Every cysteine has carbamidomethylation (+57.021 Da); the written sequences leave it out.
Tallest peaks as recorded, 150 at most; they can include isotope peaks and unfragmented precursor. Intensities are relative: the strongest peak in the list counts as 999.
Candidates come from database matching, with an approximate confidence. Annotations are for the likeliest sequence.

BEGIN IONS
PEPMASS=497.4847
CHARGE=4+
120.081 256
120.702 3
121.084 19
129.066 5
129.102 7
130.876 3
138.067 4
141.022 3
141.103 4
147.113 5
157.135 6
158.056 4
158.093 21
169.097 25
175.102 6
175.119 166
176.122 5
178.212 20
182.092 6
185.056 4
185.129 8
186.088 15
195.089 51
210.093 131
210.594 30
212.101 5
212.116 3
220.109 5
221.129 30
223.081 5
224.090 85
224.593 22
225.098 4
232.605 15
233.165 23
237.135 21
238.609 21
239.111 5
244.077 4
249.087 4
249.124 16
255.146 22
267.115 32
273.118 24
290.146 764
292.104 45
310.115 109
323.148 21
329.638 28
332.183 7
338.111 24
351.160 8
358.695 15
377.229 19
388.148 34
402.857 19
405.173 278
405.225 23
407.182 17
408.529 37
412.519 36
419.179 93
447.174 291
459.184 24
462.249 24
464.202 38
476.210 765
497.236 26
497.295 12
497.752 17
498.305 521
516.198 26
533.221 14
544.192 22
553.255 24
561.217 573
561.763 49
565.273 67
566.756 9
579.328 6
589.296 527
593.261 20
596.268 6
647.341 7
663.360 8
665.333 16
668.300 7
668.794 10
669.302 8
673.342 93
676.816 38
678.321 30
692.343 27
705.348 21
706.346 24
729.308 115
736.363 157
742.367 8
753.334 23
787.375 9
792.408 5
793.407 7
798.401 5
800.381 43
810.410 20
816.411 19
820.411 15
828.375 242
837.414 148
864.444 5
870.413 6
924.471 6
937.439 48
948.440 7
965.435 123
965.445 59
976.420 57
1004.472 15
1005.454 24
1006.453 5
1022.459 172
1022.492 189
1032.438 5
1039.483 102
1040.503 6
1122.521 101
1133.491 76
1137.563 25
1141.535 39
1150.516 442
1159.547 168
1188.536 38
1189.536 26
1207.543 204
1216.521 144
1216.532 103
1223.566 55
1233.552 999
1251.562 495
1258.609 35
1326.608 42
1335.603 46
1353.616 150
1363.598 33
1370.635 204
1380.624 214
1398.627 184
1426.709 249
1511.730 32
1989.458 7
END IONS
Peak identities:
175.119,y1 +R
290.146,y2 +D
405.173,y3 +N[Deamidated]
476.210,y4 +A
238.609,y4^2
589.296,y5 +L
736.363,y6 +F
837.414,y7 +T
1022.492,y9 +GQ
1159.547,y10 +H
1258.609,y11 +V
665.333,y12^2 +A
1426.709,y13 +P
195.089,b2 +HG
310.115,b3 +D
447.174,b4 +H
224.090,b4^2
561.217,b5 +N
329.638,b6^2 +P
729.308,b7 +A
828.375,b8 +V
965.435,b9 +H
1022.459,b10 +G
1150.516,b11 +Q
1251.562,b12 +T
1398.627,b13 +F
158.093,y1-NH3
273.118,y2-NH3
388.148,y3-NH3
459.184,y4-NH3
948.440,y8-NH3
1004.472,y9-H2O
1141.535,y10-H2O
705.348,y13-NH3^2
292.104,b3-H2O
544.192,b5-NH3
1133.491,b11-NH3
566.756,b11-H2O^2
1233.552,b12-H2O
1380.624,b13-H2O
419.179,a4
533.221,a5
800.381,a8
937.439,a9
1122.521,a11
1223.566,a12
1370.635,a13
141.103,int PA-CO
157.135,int LA-CO
169.097,int PA
185.129,int LA
186.088,int GQ
212.101,int NP
221.129,int TF-CO
237.135,int VH
249.124,int TF
323.148,int HGQ
405.225,int PAVH
462.249,int PAVHG
120.081,F immonium
121.084,F immonium iso1
176.122,y1 iso1
224.593,b4^2 iso1
239.111,y4^2 iso1
Best match: HGDHNPAVHGQTFLAN[Deamidated]DR, 99%
PTMs: deamidation on N16; Elemental formula: C84H123N29O28; Bond coverage: 16 of 17; Precursor neutral mass: 1985.910 Da; Order not fixed by the main ion series: H1-G2

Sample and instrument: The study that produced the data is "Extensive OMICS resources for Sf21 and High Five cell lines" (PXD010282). The study's record names Spodoptera frugiperda and Trichoplusia ni. Experimental condition: strain: High Five; material: cells; extract: tryptic peptides, high pH reversed-phase prefractionated; method: MaxQuant Andromeda peak list, HCD FTMS. Cleavage enzyme: trypsin. These are deconvoluted peaks, so an ion of higher charge, the precursor included, can appear at its 1+ m/z.